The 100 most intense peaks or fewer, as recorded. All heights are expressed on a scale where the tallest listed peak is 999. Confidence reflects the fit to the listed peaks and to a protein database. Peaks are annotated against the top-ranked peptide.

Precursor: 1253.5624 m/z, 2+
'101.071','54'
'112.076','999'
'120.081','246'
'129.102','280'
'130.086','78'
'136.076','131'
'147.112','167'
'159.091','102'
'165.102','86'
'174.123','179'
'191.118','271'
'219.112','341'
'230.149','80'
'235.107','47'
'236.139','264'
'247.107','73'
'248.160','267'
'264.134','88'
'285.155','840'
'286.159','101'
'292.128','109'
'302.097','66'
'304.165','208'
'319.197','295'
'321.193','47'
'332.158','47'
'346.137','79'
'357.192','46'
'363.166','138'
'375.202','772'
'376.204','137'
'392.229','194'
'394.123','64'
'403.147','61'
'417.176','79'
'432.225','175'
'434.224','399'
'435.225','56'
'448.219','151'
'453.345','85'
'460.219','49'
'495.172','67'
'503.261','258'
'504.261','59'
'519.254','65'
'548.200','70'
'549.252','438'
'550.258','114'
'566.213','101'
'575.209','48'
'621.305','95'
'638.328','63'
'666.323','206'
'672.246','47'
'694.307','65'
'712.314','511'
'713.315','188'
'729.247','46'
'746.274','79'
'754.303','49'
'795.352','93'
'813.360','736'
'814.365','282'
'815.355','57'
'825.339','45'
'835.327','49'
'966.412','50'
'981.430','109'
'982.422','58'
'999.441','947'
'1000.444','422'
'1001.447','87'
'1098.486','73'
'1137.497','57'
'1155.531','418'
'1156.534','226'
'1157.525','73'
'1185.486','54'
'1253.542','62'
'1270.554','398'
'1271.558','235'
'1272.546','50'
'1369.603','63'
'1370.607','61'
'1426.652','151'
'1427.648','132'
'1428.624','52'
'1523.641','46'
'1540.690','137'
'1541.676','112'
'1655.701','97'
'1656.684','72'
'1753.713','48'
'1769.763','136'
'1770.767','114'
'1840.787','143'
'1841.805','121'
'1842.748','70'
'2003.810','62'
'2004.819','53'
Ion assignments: {"147.112": "y1 +K", "248.160": "y2 +T", "319.197": "y3 +A", "434.224": "y4 +D", "549.252": "y5 +D", "712.314": "y6 +Y", "813.360": "y7 +T", "999.441": "y8 +W", "1155.531": "y10 +GV", "1270.554": "y11 +D", "1426.652": "y13 +GV", "1540.690": "y14 +N", "1655.701": "y15 +D", "1769.763": "y16 +N", "1840.787": "y17 +A", "219.112": "b2 +AF", "375.202": "b3 +K(+27.99)", "503.261": "b4 +Q", "666.323": "b5 +Y", "1137.497": "b10", "129.102": "y1-H2O", "130.086": "y1-NH3", "230.149": "y2-H2O", "694.307": "y6-H2O", "795.352": "y7-H2O", "981.430": "y8-H2O", "357.192": "b3-H2O", "191.118": "a2", "638.328": "a5", "235.107": "YA internal", "264.134": "QY-CO internal", "285.155": "K(+27.99)Q internal", "292.128": "QY internal", "302.097": "DDA internal", "304.165": "FK(+27.99) internal", "363.166": "QYA internal", "394.123": "YDD internal", "403.147": "DDAT internal", "432.225": "FK(+27.99)Q internal", "448.219": "K(+27.99)QY internal", "495.172": "TYDD internal", "519.254": "K(+27.99)QYA internal", "101.071": "imm Q", "120.081": "imm F", "136.076": "imm Y", "159.091": "imm W", "286.159": "K(+27.99)Q internal iso1", "376.204": "b3 iso1", "435.225": "y4 iso1", "504.261": "b4 iso1", "550.258": "y5 iso1", "713.315": "y6 iso1", "814.365": "y7 iso1", "1000.444": "y8 iso1", "1001.447": "y8 iso2", "1156.534": "y10 iso1", "1271.558": "y11 iso1", "1427.648": "y13 iso1", "1770.767": "y16 iso1", "1841.805": "y17 iso1"}
Best hit: AFK(+27.99)QYANDNGVDGVWTYDDATK
Probability correct: 90%
Formula: C111H156N28O39; Mass error: +0.7 ppm; Share of listed intensity explained: 77%; Bonds covered: 19 of 21; Taxon: Streptococcus sp.; Observed mass: 2505.110 Da; Order not shown by the fragments: A1-F2, G13-V14

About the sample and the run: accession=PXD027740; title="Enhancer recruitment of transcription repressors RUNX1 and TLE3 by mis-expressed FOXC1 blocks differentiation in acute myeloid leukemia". Material from Homo sapiens was analysed. The study asks how mis-expressed FOXC1 blocks monocyte/macrophage differentiation in acute myeloid leukemia. RIME (rapid immunoprecipitation mass spectrometry of endogenous protein) with a FOXC1 antibody versus an IgG isotype control was used to identify FOXC1 chromatin-associated interaction partners in the Fujioka AML cell line and in primary AML cells. Sample conditions: strain: Fujioka; material: cultured cells, crosslinked nuclear lysate; clinical group: acute myeloid leukemia; treatment: FOXC1 antibody pull-down; extract: RIME immunoprecipitate. Digested with trypsin. Mass spectrometer: Q Exactive. Fragmentation method: HCD.